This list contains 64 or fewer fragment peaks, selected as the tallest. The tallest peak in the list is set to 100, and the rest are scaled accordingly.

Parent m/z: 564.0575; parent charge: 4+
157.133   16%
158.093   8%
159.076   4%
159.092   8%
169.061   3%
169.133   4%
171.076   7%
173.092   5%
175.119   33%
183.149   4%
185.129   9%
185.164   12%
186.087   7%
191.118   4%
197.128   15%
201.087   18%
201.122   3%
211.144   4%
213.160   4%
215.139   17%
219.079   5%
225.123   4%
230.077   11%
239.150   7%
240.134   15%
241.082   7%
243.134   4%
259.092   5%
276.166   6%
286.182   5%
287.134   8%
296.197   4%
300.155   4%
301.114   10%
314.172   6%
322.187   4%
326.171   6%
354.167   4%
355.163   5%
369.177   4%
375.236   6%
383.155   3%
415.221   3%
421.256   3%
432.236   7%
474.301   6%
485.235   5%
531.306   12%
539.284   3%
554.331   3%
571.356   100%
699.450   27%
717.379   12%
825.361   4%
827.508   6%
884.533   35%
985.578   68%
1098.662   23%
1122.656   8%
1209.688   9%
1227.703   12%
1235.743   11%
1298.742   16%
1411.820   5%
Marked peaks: 157.133 (a2), 158.093 (y1-NH3), 159.076 (internal-TG), 169.133 (internal-PV-CO), 173.092 (internal-AE-CO), 175.119 (y1), 185.129 (b2), 186.087 (internal-NA), 197.128 (internal-PV), 201.087 (internal-AE), 201.122 (internal-VT), 215.139 (internal-IT), 225.123 (internal-EL-H2O), 230.077 (internal-DN), 241.082 (internal-EE-H2O), 243.134 (internal-EL), 259.092 (internal-EE), 276.166 (y2), 286.182 (y5^2), 287.134 (internal-TGQ), 296.197 (internal-PVV), 300.155 (b3), 301.114 (internal-DNA), 314.172 (internal-ELA), 375.236 (y3), 415.221 (internal-AEIT), 474.301 (y4), 485.235 (b5), 554.331 (y5-NH3), 571.356 (y5), 699.450 (y6), 825.361 (b8-NH3), 827.508 (y7), 884.533 (y8), 985.578 (y9), 1098.662 (y10), 1209.688 (y11-H2O), 1227.703 (y11), 1298.742 (y12), 1411.820 (y13)
Peptide call: ALDNAVEELAEITGQKPVVTR
Confidence: almost certain
Mods: none | Formula: C97H165N27O34 | Theoretical neutral mass: 2252.2012 Da | Backbone bonds with an ion: 16 of 20 | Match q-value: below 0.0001 | From protein: Large ribosomal subunit protein uL5 (rplE, A0A0B6ANK8) | Organism: Priestia megaterium | Precursor neutral mass: 2252.201 Da | Stretches of unproven order: A1-L2, N4-A5, V6-E8

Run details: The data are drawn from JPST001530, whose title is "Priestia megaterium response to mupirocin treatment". Species: Priestia megaterium NBRC 15308 = ATCC 14581. Conditions of this sample: strain: NBRC 15308 (ATCC 14581). Protease for the digest: trypsin. Instrument for these spectra: Q Exactive.